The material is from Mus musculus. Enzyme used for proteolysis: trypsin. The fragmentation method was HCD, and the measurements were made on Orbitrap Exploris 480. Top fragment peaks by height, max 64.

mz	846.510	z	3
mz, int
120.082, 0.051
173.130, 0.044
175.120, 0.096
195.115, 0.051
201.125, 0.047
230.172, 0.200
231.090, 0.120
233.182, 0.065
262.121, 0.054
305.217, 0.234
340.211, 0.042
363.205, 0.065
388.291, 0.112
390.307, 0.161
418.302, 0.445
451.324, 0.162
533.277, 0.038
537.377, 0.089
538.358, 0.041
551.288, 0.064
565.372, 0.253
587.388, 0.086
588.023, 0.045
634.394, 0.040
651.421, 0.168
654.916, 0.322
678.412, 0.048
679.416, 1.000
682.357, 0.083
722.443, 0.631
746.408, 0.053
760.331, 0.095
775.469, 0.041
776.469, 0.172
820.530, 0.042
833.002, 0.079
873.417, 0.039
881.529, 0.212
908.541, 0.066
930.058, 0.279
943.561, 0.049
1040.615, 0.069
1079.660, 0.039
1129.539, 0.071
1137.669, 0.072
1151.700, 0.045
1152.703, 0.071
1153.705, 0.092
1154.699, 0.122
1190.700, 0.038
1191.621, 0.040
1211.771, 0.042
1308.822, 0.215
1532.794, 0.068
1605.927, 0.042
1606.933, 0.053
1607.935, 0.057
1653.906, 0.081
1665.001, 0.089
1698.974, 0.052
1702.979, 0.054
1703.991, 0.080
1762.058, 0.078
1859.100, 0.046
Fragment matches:
y1 +K[TMTpro]: 451.324
y2 +S: 538.358
y4 +PS: 722.443
y6 +GK[TMTpro]: 1211.771
y7 +P: 1308.822
y7++: 654.916
y11: 1665.001
y11++: 833.002
y12 +P: 1762.058
y12++: 881.529
y13 +P: 1859.100
y13++: 930.058
b1 +[TMTpro]-L: 418.302
b2 +F: 565.372
b3 +N: 679.416
b4 +P: 776.469
b12++: 908.541
y10-H2O++: 775.469
a1: 390.307
a2: 537.377
a3: 651.421
internal-PP: 195.115
internal-FN: 262.121
internal-PPPA: 363.205
internal-PPPAST: 551.288
internal-PGK[TMTpro]: 587.388
imm F: 120.082
cleaved tag: 305.217
Leading candidate: [TMTpro]-LFNPPPASTPGK[TMTpro]PSSK[TMTpro]
Reliability: confident
Other contenders: none
Calculated monoisotopic mass: 2536.4835 Da
Cleavages seen: 10 of 15
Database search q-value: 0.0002
Taxon: Mus musculus
Precursor neutral mass: 2536.508 Da
Stretches of unproven order: P6-T9, G11-K12, P13-S14